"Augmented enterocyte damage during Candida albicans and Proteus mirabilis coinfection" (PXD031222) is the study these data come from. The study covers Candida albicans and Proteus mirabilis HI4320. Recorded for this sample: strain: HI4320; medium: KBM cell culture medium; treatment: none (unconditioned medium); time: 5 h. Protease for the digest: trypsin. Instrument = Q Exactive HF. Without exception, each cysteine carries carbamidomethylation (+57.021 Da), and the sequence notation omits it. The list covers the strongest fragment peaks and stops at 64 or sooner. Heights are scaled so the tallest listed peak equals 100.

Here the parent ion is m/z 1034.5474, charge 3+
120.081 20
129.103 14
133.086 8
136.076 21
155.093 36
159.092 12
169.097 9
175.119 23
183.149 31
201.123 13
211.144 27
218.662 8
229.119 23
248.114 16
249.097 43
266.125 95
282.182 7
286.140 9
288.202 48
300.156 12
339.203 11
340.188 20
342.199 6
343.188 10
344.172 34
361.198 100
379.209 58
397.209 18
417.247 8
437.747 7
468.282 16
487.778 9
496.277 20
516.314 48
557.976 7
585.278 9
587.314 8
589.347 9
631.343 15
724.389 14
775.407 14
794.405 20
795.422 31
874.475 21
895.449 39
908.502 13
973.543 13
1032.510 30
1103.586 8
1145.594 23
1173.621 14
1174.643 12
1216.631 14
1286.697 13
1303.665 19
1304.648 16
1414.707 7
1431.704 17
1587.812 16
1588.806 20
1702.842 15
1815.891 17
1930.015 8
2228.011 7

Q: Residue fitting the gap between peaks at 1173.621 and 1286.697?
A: The difference is 113.076, which corresponds to leucine or isoleucine (L/I), residue mass 113.084.

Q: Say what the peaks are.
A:
  175.119 y1
  288.202 y2
  417.247 y3
  516.314 y4
  631.343 y5
  794.405 y6
  895.449 y7
  1032.510 y8
  1145.594 y9
  1216.631 y10
  1303.665 y11
  1431.704 y12
  1587.812 y14
  1702.842 y15
  266.125 b2
  379.209 b3
  589.347 b5
  775.407 b7
  874.475 b8
  437.747 b8^2
  973.543 b9
  1173.621 b11
  587.314 b11^2
  1286.697 b12
  1414.707 y12-NH3
  248.114 b2-H2O
  249.097 b2-NH3
  361.198 b3-H2O
  183.149 internal-LP-CO
  201.123 internal-VE-CO
  211.144 internal-LP
  229.119 internal-VE
  286.140 internal-EGV
  300.156 internal-IEG
  339.203 internal-QLP
  340.188 internal-PIE
  342.199 internal-IID
  397.209 internal-PIEG
  496.277 internal-PIEGV
  136.076 immonium Y
  1588.806 y14 13C

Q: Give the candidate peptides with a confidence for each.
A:
- HQLPIEGVVEAIIDGVQSALHTYDVEIR (prob. 0.99)

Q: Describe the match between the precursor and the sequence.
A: m/z (calc) = 1034.5470; error = +0.3 ppm.

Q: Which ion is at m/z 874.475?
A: m/z 874.475 represents b8, namely the first 8 residues (HQLPIEGV), charge 1+.